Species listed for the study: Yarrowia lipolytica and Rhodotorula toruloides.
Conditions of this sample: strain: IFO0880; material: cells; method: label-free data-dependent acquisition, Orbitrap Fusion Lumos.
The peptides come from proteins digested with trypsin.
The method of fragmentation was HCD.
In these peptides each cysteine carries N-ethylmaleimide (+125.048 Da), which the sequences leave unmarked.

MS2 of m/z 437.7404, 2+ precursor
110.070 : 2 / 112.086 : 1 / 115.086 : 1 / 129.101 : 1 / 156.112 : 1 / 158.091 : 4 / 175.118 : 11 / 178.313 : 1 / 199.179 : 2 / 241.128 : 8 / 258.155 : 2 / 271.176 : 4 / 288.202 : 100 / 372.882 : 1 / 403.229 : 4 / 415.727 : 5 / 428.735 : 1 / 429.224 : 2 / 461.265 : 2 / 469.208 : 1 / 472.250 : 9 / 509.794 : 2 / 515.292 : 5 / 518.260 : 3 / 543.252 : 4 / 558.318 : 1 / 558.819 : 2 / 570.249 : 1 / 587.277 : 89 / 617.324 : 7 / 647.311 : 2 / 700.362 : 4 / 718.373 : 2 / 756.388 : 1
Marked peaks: 175.118 -> y1 | 288.202 -> y2 | 403.229 -> y3 | 518.260 -> y4 | 617.324 -> y5 | 258.155 -> b2 | 472.250 -> b4 | 587.277 -> b5 | 700.362 -> b6 | 158.091 -> y1-NH3 | 271.176 -> y2-NH3 | 241.128 -> b2-NH3 | 570.249 -> b5-NH3 | 428.735 -> precursor-H2O++ | 429.224 -> precursor-NH3++ | 112.086 -> imm(R-NH3)
Shortlist:
- TRVDDLR 99%
Modified residues: none; Elemental formula: C35H63N13O13; Calculated mass: 873.4668 Da; Precursor error: -0.7 ppm; Matched intensity: 87%; Cleavages seen: 5 of 6; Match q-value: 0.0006